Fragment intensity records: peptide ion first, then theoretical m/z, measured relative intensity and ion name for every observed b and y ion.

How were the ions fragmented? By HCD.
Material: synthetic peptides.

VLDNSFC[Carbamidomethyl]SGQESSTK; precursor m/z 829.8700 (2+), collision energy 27
147.113 -- 0.08 [y1]
213.160 -- 0.39 [b2]
248.160 -- 0.10 [y2]
328.187 -- 0.24 [b3]
335.193 -- 0.17 [y3]
422.225 -- 0.30 [y4]
442.230 -- 0.11 [b4]
492.209 -- 0.03 [y9²⁺]
529.262 -- 0.18 [b5]
551.267 -- 0.21 [y5]
565.743 -- 0.02 [y10²⁺]
609.259 -- 0.03 [y11²⁺]
666.280 -- 0.07 [y12²⁺]
676.330 -- 0.07 [b6]
679.326 -- 0.07 [y6]
723.794 -- 0.10 [y13²⁺]
736.347 -- 0.40 [y7]
780.336 -- 0.16 [y14²⁺]
823.379 -- 0.65 [y8]
836.361 -- 0.03 [b7]
980.414 -- 0.02 [b9]
983.410 -- 1.00 [y9]
1108.473 -- 0.03 [b10]
1130.478 -- 0.70 [y10]
1217.510 -- 0.39 [y11]
1237.515 -- 0.04 [b11]
1331.553 -- 0.22 [y12]
1411.579 -- 0.02 [b13]
1446.580 -- 0.56 [y13]
1512.627 -- 0.01 [b14]
1559.664 -- 0.03 [y14]

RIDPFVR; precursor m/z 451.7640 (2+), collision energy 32
175.119 -- 0.25 [y1]
270.192 -- 0.04 [b2]
274.187 -- 0.02 [y2]
385.219 -- 0.76 [b3]
482.272 -- 0.05 [b4]
518.309 -- 1.00 [y4]
629.341 -- 0.16 [b5]
728.409 -- 0.05 [b6]
746.420 -- 0.07 [y6]

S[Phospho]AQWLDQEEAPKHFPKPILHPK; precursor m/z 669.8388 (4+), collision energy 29
147.113 -- 0.03 [y1]
239.043 -- 0.03 [b2]
244.166 -- 0.31 [y2]
352.726 -- 0.11 [y6²⁺]
367.101 -- 0.11 [b3]
381.224 -- 0.03 [y3]
465.300 -- 0.05 [y8²⁺]
480.294 -- 0.06 [y12³⁺]
494.309 -- 0.02 [y4]
503.973 -- 0.05 [y13³⁺]
538.834 -- 0.03 [y9²⁺]
546.987 -- 0.04 [y14³⁺]
553.181 -- 0.02 [b4]
590.002 -- 0.02 [y15³⁺]
607.364 -- 0.05 [y10²⁺]
632.688 -- 0.06 [y16³⁺]
671.030 -- 0.29 [y17³⁺]
704.445 -- 0.31 [y6]
708.725 -- 0.36 [y18³⁺]
719.938 -- 0.17 [y12²⁺]
755.456 -- 0.11 [y13²⁺]
770.751 -- 1.00 [y19³⁺]
813.438 -- 0.03 [y20³⁺]
819.978 -- 0.15 [y14²⁺]
884.499 -- 0.12 [y15²⁺]
929.593 -- 0.10 [y8]
948.528 -- 0.07 [y16²⁺]
1006.042 -- 0.27 [y17²⁺]
1062.584 -- 0.03 [y18²⁺]

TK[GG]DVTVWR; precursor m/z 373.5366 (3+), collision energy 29
175.119 -- 0.37 [y1]
230.114 -- 0.04 [b3²⁺]
230.637 -- 0.03 [y3²⁺]
330.172 -- 0.02 [b5²⁺]
361.198 -- 1.00 [y2]
459.220 -- 0.28 [b3]
460.267 -- 0.64 [y3]
558.288 -- 0.13 [b4]
561.314 -- 0.67 [y4]
659.336 -- 0.06 [b5]
660.383 -- 0.05 [y5]
758.404 -- 0.01 [b6]
775.410 -- 0.09 [y6]

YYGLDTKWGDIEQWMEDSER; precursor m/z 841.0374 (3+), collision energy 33
175.119 -- 0.46 [y1]
327.134 -- 0.36 [b2]
384.155 -- 0.42 [b3]
391.194 -- 0.50 [y3]
506.221 -- 0.31 [y4]
600.272 -- 0.05 [b10²⁺]
612.266 -- 0.05 [b5]
635.263 -- 0.72 [y5]
766.304 -- 1.00 [y6]
952.383 -- 0.90 [y7]
955.423 -- 0.06 [y15²⁺]
1012.936 -- 0.08 [y16²⁺]
1027.488 -- 0.07 [b8]
1080.442 -- 0.32 [y8]
1084.510 -- 0.09 [b9]
1097.989 -- 0.21 [y18²⁺]
1199.537 -- 0.19 [b10]
1209.484 -- 0.27 [y9]
1322.568 -- 0.07 [y10]
1494.617 -- 0.26 [y12]
1680.696 -- 0.07 [y13]

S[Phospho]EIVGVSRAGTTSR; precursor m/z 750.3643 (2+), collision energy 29
175.119 -- 0.10 [y1]
410.132 -- 0.04 [b3]
418.223 -- 0.11 [y8²⁺]
467.757 -- 0.07 [y9²⁺]
496.268 -- 0.34 [y10²⁺]
521.268 -- 0.02 [y5]
545.802 -- 0.42 [y11²⁺]
592.305 -- 0.07 [y6]
602.344 -- 0.64 [y12²⁺]
666.865 -- 1.00 [y13²⁺]
835.438 -- 0.05 [y8]

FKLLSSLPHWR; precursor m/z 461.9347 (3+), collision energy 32
175.119 -- 0.07 [y1]
249.632 -- 0.08 [y3²⁺]
276.171 -- 0.15 [b2]
298.159 -- 0.33 [y4²⁺]
354.701 -- 0.03 [y5²⁺]
361.198 -- 0.14 [y2]
389.255 -- 0.08 [b3]
398.217 -- 0.02 [y6²⁺]
441.733 -- 0.11 [y7²⁺]
498.257 -- 0.24 [y3]
502.339 -- 0.02 [b4]
554.817 -- 0.05 [y9²⁺]
589.371 -- 0.01 [b5]
595.310 -- 1.00 [y4]
618.864 -- 0.04 [y10²⁺]
676.403 -- 0.05 [b6]
708.394 -- 0.07 [y5]
795.426 -- 0.13 [y6]
882.458 -- 0.47 [y7]
995.542 -- 0.08 [y8]
1108.626 -- 0.01 [y9]